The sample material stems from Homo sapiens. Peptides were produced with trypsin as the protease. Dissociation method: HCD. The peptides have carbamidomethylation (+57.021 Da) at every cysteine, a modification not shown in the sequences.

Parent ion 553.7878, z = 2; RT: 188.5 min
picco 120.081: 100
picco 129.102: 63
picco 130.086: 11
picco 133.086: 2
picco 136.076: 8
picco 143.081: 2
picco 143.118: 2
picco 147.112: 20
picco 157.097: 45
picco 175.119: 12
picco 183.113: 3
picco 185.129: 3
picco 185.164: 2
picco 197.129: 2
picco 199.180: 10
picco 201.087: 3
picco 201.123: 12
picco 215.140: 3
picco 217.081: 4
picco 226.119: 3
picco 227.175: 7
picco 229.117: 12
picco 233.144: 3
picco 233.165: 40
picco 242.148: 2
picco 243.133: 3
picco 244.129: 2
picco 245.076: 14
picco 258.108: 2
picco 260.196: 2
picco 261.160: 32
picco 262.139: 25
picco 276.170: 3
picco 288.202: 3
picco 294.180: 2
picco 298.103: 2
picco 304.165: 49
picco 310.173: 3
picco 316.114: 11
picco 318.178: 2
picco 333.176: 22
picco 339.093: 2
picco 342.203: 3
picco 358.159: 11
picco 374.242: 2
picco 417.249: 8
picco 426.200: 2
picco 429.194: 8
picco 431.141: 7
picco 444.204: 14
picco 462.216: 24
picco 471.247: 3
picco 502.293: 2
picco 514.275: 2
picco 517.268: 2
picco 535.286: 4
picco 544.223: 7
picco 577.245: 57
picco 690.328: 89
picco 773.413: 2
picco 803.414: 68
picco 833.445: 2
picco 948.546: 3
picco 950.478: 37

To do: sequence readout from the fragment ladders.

A neutral mass of 1105.561 Da follows from the precursor at m/z 553.7878 with charge 2+.

Start at 19.018 (water plus a proton) and follow the y series from the C-terminus:
y1 147.112: +128.094 = K
y2 262.139: +115.027 = D
y3 333.176: +71.037 = A
y4 462.216: +129.040 = E
y5 577.245: +115.029 = D
y6 690.328: +113.083 = L/I
y7 803.414: +113.086 = L/I
y8 950.478: +147.064 = F
MH+ minus the last y ion: 156.09 = a gap that could be R, or G + V

b ions: N-terminus first, starting mass one proton (1.007):
b? 157.097: +156.090 = a gap that could be R, or G + V
b? 304.165: +147.068 = F
b? 417.249: +113.084 = L/I

Partial sequence: <gap 156.090>FLLDEADK. Read L as L or I.

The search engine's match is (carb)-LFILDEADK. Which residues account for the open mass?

156.090 = (carb)-L (calculated 156.090)
Whole peptide: calculated 1105.566 Da, measured 1105.561.

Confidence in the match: almost certain
Matched peaks: 120.081 (imm. F) | 690.328 (y6) | 803.414 (y7) | 129.102 (a1) | 577.245 (y5) | 304.165 (b2) | 157.097 (b1) | 233.165 (internal-FI-CO) | 950.478 (y8) | 261.160 (internal-FI) | 262.139 (y2) | 462.216 (y4) | 333.176 (y3) | 147.112 (y1) | 444.204 (y4-H2O) | 245.076 (internal-DE) | 229.117 (internal-LD) | 201.123 (internal-LD-CO) | 358.159 (internal-LDE) | 316.114 (internal-DEA) | 130.086 (y1-NH3) | 199.180 (internal-IL-CO) | 417.249 (b3) | 429.194 (internal-LDEA) | 227.175 (internal-IL) | 431.141 (internal-DEAD) | 217.081 (internal-DE-CO) | 471.247 (internal-ILDE) | 276.170 (a2) | 201.087 (internal-EA) | 342.203 (internal-ILD) | 374.242 (internal-FIL) | 244.129 (y2-H2O) | 298.103 (internal-DEA-H2O)